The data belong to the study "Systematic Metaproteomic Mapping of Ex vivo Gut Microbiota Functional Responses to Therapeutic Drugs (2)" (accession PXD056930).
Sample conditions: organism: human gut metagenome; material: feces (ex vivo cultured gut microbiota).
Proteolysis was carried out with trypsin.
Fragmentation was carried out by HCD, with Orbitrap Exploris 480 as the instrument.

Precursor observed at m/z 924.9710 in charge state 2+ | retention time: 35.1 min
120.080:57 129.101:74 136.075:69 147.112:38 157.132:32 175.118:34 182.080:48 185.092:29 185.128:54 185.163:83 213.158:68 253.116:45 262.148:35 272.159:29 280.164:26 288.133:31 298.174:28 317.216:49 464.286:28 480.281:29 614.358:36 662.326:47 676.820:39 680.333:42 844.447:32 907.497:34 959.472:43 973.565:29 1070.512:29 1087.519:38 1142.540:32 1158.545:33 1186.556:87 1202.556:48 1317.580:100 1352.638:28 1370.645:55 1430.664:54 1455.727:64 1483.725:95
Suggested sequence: VLENAEGDRTTPSIIAY (prob. 90%)
Modified residues: none
Matched intensity: 40%
Bond coverage: 6 of 16
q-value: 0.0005
Measured neutral mass: 1847.927 Da
Peptide ends: one end was not made by the enzyme
What each peak is: b14 1483.725; b11 1186.556; a2 185.163; imm Y 136.075; b2 213.158; a14 1455.727; b13 1370.645; y1 182.080; y2 253.116; b13-H2O++ 676.820; b13-H2O 1352.638; internal PSI 298.174; internal PSI-H2O 280.164